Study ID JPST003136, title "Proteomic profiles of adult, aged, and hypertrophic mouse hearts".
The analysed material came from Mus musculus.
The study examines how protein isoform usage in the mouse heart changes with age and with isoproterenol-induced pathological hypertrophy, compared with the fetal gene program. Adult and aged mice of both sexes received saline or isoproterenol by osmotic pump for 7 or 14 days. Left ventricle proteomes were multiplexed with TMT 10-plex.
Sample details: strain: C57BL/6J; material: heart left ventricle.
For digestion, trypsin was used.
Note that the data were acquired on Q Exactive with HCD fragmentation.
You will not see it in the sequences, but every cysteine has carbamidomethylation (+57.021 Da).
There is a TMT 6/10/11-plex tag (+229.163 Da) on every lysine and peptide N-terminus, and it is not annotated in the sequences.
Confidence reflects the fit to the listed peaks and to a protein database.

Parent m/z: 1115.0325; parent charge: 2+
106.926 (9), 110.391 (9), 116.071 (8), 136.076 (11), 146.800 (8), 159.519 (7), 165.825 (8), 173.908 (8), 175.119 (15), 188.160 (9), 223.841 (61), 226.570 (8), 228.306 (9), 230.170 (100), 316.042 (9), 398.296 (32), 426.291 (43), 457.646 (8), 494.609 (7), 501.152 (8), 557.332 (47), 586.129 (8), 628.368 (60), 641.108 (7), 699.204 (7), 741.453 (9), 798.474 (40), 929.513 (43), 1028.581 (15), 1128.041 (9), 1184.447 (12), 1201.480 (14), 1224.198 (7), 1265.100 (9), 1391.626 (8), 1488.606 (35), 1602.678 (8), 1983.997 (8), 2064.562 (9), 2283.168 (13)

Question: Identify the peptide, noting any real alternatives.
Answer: PVMALGMVPMCSYQMER
Reliability: firm

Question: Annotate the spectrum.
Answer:
intact tag 230.170
b4 628.368
b3 557.332
b2 426.291
b7 929.513
b6 798.474
y12 1488.606
a2 398.296
y1 175.119
b8 1028.581
y9 1201.480
y9-NH3 1184.447
immonium Y 136.076
b5 741.453

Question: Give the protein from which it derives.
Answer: Carnitine O-palmitoyltransferase 1, muscle isoform (Cpt1b, Q924X2), residues 295 to 311.

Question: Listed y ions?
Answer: y1, y9 and y12.